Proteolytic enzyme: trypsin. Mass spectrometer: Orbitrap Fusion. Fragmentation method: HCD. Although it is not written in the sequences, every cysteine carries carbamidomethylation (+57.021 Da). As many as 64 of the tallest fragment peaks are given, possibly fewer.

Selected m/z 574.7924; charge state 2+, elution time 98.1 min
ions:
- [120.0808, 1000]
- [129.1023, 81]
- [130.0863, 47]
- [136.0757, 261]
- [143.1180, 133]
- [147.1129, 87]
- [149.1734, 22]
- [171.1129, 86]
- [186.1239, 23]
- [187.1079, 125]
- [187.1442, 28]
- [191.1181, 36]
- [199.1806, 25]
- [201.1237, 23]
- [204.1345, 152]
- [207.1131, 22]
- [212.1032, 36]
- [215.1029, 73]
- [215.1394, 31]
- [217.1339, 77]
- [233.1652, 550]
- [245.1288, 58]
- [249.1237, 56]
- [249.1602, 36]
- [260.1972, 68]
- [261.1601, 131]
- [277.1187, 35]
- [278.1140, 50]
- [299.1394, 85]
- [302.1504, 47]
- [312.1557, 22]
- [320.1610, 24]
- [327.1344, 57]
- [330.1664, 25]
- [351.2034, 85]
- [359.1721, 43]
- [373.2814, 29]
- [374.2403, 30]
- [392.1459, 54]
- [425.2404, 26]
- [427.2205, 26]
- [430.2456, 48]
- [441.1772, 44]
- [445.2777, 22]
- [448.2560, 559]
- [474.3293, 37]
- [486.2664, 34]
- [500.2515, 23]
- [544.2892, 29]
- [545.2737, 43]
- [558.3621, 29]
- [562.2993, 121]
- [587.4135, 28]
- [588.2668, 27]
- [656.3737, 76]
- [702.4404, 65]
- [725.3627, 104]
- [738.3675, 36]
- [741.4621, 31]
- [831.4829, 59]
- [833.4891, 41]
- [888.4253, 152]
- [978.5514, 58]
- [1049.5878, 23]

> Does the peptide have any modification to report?
No.

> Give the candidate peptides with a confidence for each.
FLYYNPFGK
Estimated probability: 99%
Competing matches: -

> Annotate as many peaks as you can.
- 120.0808: F immonium
- 448.2560: y4
- 233.1652: a2
- 136.0757: Y immonium
- 204.1345: y2
- 888.4253: y7
- 261.1601: b2
- 187.1079: y2-NH3
- 562.2993: y5
- 725.3627: y6
- 147.1129: y1
- 351.2034: y3
- 299.1394: internal-YY-CO
- 129.1023: y1-H2O
- 217.1339: internal-PF-CO
- 245.1288: internal-PF
- 327.1344: internal-YY
- 278.1140: internal-YN
- 430.2456: y4-H2O
- 130.0863: y1-NH3
- 302.1504: internal-PFG
- 441.1772: internal-YYN
- 359.1721: internal-NPF
- 545.2737: y5-NH3
- 212.1032: internal-NP
- 186.1239: y2-H2O
Probable co-eluting peptide: VAFEDITILK (2+, m/z 574.83): b2 171.1129, y2 260.1972, y3 373.2814, y4 474.3293, y5 587.4135, y6 702.4404, y7 831.4829, y8 978.5514, y9 1049.5878